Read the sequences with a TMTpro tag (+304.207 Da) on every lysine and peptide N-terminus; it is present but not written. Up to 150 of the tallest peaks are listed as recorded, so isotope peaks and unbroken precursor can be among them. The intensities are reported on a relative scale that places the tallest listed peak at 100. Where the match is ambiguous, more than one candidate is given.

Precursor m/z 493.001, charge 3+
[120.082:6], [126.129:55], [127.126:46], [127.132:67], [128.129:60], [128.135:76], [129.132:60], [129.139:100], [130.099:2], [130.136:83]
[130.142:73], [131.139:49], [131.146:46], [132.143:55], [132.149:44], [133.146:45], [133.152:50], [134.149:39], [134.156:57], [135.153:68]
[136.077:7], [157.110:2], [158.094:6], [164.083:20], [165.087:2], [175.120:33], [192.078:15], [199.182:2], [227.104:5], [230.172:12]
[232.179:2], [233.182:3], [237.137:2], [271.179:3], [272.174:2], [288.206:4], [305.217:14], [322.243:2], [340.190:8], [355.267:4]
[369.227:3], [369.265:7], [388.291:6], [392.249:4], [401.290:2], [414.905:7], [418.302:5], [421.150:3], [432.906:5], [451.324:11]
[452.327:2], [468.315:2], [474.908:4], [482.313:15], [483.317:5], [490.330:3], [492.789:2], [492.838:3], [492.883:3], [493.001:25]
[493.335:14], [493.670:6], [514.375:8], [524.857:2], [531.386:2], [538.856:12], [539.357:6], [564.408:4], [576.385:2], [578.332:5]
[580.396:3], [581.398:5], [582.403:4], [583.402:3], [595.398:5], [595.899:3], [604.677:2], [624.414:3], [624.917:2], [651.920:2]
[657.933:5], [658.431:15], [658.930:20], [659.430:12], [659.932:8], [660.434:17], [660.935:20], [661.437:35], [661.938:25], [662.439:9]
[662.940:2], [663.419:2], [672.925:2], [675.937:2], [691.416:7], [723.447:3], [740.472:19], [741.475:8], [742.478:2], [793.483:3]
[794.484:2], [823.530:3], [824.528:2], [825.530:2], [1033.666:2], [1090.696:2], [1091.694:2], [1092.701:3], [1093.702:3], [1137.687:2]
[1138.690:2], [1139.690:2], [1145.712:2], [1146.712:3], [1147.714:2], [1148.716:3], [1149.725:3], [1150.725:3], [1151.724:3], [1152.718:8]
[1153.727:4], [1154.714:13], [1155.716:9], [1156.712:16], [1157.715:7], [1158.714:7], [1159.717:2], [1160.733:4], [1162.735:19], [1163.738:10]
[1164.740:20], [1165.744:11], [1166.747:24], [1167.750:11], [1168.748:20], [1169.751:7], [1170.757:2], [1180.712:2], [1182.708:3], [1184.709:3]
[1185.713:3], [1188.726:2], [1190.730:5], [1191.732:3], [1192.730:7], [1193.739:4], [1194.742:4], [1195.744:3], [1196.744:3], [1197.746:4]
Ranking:
1. KPELILR - low, 45%
2. KPEIILR - low, 45%
Leucine and isoleucine cannot be told apart here.
Observed mass: 1475.981 Da
Peak labels under the best match:
175.120  y1
288.206  y2
401.290  y3
514.375  y4
740.472  y6
369.265  b1²⁺
482.313  b3²⁺
538.856  b4²⁺
595.398  b5²⁺
157.110  y1-H2O
158.094  y1-NH3
271.179  y2-NH3
723.447  y6-NH3
493.001  parent³⁺
305.217  whole tag
126.129  reporter ion
127.126  reporter ion
127.132  reporter ion
128.129  reporter ion
128.135  reporter ion
129.132  reporter ion
129.139  reporter ion
130.136  reporter ion
130.142  reporter ion
131.139  reporter ion
131.146  reporter ion
132.143  reporter ion
132.149  reporter ion
133.146  reporter ion
133.152  reporter ion
134.149  reporter ion
134.156  reporter ion
135.153  reporter ion
493.335  parent³⁺ iso1
493.670  parent³⁺ iso2
539.357  b4²⁺ iso1
595.899  b5²⁺ iso1
741.475  y6 iso1
742.478  y6 iso2

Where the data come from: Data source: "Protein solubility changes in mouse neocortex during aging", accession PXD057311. Biological source: Mus musculus. Sample conditions: run type: fraction series; material: neocortex; fraction: basic pH fraction 20. The digest was prepared with trypsin. Instrument: Orbitrap Exploris 480, HCD.